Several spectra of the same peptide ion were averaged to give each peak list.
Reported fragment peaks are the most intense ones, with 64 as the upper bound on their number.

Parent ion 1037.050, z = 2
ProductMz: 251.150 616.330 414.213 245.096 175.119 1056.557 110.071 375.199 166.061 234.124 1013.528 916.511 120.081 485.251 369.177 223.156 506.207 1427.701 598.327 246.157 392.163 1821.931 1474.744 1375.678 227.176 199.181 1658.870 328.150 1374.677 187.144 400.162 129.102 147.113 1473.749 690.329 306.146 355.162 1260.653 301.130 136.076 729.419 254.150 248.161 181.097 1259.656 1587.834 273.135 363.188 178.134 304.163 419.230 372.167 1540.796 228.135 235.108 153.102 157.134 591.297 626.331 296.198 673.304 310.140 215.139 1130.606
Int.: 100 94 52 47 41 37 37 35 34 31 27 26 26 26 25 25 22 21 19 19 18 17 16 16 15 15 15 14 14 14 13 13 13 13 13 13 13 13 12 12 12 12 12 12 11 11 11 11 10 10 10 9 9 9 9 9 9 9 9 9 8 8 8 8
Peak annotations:
| m/z | ion |
|---|---|
| 147.113 | y1 |
| 248.161 | y2 |
| 363.188 | y3 |
| 616.330 | y6 |
| 729.419 | y7 |
| 1056.557 | y10 |
| 215.139 | b2 |
| 129.102 | y1-H2O |
| 187.144 | a2 |
| 120.081 | imm(F) |
Assignment: TLPM[+15.9949]FNLAIPTELPGVDTK 90%
Monoisotopic mass: 2072.0864 Da
Matched intensity: 19%
Protein match: Phosphoenolpyruvate carboxykinase (ATP) (pckA, P22259)
Protein positions: 474-492

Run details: Species of origin: Escherichia coli. The peptide ions were fragmented by HCD.